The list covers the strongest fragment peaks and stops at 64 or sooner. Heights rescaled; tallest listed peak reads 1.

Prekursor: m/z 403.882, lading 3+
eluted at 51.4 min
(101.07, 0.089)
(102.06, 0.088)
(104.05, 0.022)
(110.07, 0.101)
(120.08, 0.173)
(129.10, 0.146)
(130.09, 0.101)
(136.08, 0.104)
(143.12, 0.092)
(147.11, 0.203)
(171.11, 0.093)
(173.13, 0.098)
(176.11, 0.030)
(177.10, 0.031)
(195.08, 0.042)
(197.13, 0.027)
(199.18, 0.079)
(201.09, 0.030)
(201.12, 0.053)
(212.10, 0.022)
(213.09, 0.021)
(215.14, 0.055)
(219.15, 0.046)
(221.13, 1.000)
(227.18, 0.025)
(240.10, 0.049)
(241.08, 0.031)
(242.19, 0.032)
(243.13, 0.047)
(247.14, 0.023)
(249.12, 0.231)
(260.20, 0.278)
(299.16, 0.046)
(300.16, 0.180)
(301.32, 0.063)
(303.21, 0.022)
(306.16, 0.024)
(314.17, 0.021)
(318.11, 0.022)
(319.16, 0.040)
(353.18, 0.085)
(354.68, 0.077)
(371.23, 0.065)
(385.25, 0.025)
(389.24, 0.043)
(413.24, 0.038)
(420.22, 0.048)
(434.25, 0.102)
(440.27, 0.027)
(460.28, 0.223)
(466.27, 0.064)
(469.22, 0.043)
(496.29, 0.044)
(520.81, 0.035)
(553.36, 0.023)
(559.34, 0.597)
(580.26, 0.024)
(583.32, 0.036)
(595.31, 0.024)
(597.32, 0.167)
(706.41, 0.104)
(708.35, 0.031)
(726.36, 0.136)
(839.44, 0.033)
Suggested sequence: QELLEYMRK - near certain, 99%
Calculated mass: 1208.6223 Da
Explained intensity: 28%
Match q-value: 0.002
Protein match: Calcium-binding and coiled-coil domain-containing protein 1 (Calcoco1, Q8CGU1)
Protein's organism: Mus musculus
Fragment matches: y1 at 147.11 | y2 at 303.21 | y3 at 434.25 | y4 at 597.32 | y4^2+ at 299.16 | y5 at 726.36 | y6 at 839.44 | y6^2+ at 420.22 | y1-18 at 129.10 | y1-17 at 130.09 | y5-18 at 708.35 | y5-18^2+ at 354.68 | b2-18 at 240.10 | b2-17 at 241.08 | b3-18 at 353.18 | b4-18 at 466.27 | b5-18 at 595.31 | a1 at 101.07 | imm(E) at 102.06 | imm(M) at 104.05 | imm(Y) at 136.08

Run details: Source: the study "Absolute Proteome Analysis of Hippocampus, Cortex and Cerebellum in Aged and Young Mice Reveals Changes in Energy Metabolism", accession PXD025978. Origin (species): Mus musculus. Sample conditions: strain: C57BL/10J; extract: SDS lysate, MED FASP LysC and trypsin digest. Digestion was done with trypsin. Recorded with HCD fragmentation (instrument: Q Exactive HF).